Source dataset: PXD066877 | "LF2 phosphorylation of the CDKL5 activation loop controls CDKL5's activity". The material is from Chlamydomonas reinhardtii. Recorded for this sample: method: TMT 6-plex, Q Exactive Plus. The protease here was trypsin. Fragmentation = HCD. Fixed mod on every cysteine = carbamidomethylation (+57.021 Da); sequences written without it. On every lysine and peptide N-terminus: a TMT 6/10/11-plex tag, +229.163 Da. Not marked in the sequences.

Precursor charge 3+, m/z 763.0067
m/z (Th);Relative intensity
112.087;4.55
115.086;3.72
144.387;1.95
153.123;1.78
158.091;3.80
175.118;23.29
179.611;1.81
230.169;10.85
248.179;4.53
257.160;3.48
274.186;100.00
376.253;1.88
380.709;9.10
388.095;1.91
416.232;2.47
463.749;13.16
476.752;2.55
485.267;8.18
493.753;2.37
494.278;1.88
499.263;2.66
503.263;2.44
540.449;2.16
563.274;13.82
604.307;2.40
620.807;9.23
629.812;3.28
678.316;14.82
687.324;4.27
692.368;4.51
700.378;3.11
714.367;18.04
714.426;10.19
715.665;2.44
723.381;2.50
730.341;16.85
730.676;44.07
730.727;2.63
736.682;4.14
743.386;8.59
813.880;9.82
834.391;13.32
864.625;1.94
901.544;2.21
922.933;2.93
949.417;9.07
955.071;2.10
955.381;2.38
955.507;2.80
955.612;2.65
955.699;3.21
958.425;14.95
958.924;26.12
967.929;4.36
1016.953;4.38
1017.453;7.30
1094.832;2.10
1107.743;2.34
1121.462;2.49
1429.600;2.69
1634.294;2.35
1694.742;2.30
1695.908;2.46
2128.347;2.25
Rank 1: GESTRPS[Phospho]AAGDDVGDSSDVR (prob. 99%)
Precursor error: +0.8 ppm
Residues the ladder does not order: G1-E2, P6-A9, G10-D11, V13-D15, S16-D18
Assigned peaks:
112.087	Imm-R-NH3
158.091	y1-NH3
175.118	y1
230.169	tag ion
257.160	y2-NH3
274.186	y2
380.709	b5 2+
416.232	b2
463.749	b7-H3PO4 2+
499.263	b8-H3PO4 2+
503.263	b3
563.274	y5
604.307	b4
620.807	b11-H3PO4 2+
678.316	b12-H3PO4 2+
730.341	p-H3PO4 3+
743.386	b5-NH3
813.880	b15-H3PO4 2+
834.391	y8
949.417	y9
958.425	b18-H3PO4 2+
958.924	b18-H3PO4 2+ M+1
1121.462	y11
1429.600	y15-H3PO4